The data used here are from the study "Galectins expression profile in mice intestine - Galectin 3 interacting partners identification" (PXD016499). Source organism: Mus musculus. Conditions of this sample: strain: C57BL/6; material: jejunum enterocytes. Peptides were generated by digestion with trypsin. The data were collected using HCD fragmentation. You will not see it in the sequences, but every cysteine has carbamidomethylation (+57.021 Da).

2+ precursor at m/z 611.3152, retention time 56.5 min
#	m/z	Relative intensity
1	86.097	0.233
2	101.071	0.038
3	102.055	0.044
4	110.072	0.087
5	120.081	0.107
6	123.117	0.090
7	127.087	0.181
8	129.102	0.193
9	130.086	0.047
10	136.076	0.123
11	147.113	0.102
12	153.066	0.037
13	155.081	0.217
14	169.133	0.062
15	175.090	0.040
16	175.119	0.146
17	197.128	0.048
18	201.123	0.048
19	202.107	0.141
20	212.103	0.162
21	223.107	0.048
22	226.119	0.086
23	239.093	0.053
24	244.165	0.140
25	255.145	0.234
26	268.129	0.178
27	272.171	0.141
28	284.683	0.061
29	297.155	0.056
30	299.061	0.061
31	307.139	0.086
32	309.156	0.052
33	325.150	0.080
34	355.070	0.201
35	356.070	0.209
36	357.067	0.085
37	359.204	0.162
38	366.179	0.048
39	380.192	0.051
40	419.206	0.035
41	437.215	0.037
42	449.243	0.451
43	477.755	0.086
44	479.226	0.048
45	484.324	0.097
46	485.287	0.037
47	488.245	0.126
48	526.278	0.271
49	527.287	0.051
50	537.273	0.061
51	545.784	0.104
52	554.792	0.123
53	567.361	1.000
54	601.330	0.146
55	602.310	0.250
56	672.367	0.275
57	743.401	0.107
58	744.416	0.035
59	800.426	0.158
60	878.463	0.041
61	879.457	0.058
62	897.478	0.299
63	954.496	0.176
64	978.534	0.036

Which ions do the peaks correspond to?
Imm-L/I at 86.097; Imm-E at 102.055; internal-GP-CO at 127.087; b(2)-H2O at 153.066; internal-GP at 155.081; y(1) at 175.119; internal-GPG at 212.103; internal-PGA at 226.119; y(2)-NH3 at 255.145; b(3) at 268.129; y(2) at 272.171; a(4) at 297.155; b(4)-H2O at 307.139; internal-GPGP at 309.156; b(4) at 325.150; y(3) at 359.204; internal-PGPGA at 380.192; y(9)++ at 449.243; y(10)++ at 477.755; b(6) at 479.226; y(4) at 488.245; y(11)++ at 526.278; y(12)-H2O++ at 545.784; y(12)++ at 554.792; y(5) at 601.330; precursor-H2O++ at 602.310; y(6) at 672.367; y(7) at 743.401; y(8) at 800.426; y(9) at 897.478; y(10) at 954.496

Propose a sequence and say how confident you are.
[Acetyl]-AGPGPGAALESPR
Reliability: 0.99
Competing matches: none close

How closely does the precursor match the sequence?
A theoretical m/z of 611.3148 puts the error at +0.7 ppm.